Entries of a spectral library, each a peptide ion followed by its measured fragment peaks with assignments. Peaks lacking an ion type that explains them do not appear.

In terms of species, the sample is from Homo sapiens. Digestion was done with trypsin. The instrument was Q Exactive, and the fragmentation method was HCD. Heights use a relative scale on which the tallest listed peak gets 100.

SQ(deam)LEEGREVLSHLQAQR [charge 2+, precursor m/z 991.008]
{175.119, 53} "y_1"
{189.088, 8} "a_2"
{217.082, 23} "b_2"
{225.099, 10} "internal-SH"
{303.177, 7} "y_2"
{330.167, 11} "b_3"
{357.187, 7} "y_3-NH3"
{374.215, 13} "y_3"
{485.249, 9} "y_4-NH3"
{502.273, 12} "y_4"
{615.362, 14} "y_5"
{683.832, 8} "b_12^2"
{697.387, 60} "y_12^2"
{740.370, 9} "b_13^2"
{752.419, 16} "y_6"
{761.906, 47} "y_13^2"
{801.374, 11} "b_7"
{804.406, 19} "b_14^2"
{839.448, 23} "y_7"
{839.924, 13} "b_15^2"
{874.463, 7} "y_15-NH3^2"
{882.972, 62} "y_15^2"
{903.950, 9} "b_16^2"
{930.419, 13} "b_8"
{952.532, 22} "y_8"
{982.004, 36} "prec-H2O^2"
{982.499, 100} "prec-NH3^2"
{1029.491, 8} "b_9"
{1051.602, 17} "y_9"
{1142.571, 11} "b_10"
{1180.643, 18} "y_10"
{1229.595, 20} "b_11"
{1366.657, 12} "b_12"
{1376.744, 8} "y_12-NH3"
{1479.730, 9} "b_13"
{1607.806, 6} "b_14"
{1806.894, 18} "b_16"
Estimated confidence: very high, 98%

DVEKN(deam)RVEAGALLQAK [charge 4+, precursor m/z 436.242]
{129.103, 38} "y_1-H2O"
{130.087, 13} "y_1-NH3"
{147.113, 19} "y_1"
{187.108, 100} "a_2"
{200.103, 7} "internal-QA"
{201.124, 7} "y_2-NH3"
{215.103, 33} "b_2"
{218.150, 36} "y_2"
{242.150, 22} "internal-LQ"
{313.187, 9} "internal-LQA"
{328.199, 32} "y_3-H2O"
{329.182, 48} "y_3-NH3"
{346.209, 26} "y_3"
{459.293, 82} "y_4"
{472.245, 9} "b_4"
{486.245, 11} "b_8^2"
{521.761, 7} "b_9^2"
{550.274, 27} "b_10^2"
{572.379, 17} "y_5"
{585.791, 22} "b_11^2"
{1099.533, 8} "b_10"
{1142.582, 8} "a_11"
{1170.581, 12} "b_11"
Estimated confidence: high, 90%

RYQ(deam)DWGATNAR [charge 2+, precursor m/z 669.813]
{136.076, 4} "Y immonium"
{157.109, 13} "y_1-H2O"
{158.093, 14} "y_1-NH3"
{159.092, 4} "W immonium"
{175.119, 37} "y_1"
{216.098, 4} "internal-TN"
{229.130, 9} "y_2-NH3"
{246.156, 81} "y_2"
{303.145, 6} "b_2-NH3"
{320.172, 5} "b_2"
{343.172, 8} "y_3-NH3"
{421.219, 4} "a_3"
{432.185, 4} "b_3-NH3"
{449.215, 15} "b_3"
{546.229, 7} "b_4-H2O"
{547.215, 24} "b_4-NH3"
{564.242, 96} "b_4"
{589.306, 11} "y_6"
{660.807, 13} "prec-H2O^2"
{661.300, 100} "prec-NH3^2"
{750.322, 7} "b_5"
{758.359, 5} "y_7-NH3"
{775.384, 97} "y_7"
{790.318, 3} "b_6-NH3"
{807.343, 11} "b_6"
{850.383, 8} "a_7"
{861.351, 3} "b_7-NH3"
{873.382, 3} "y_8-NH3"
{878.381, 13} "b_7"
{890.411, 13} "y_8"
{961.422, 4} "b_8-H2O"
{979.428, 9} "b_8"
{1019.449, 11} "y_9"
{1076.449, 11} "b_9-NH3"
{1093.470, 47} "b_9"
{1136.512, 12} "a_10"
{1164.511, 8} "b_10"
{1182.516, 26} "y_10"
Estimated confidence: very high, 99%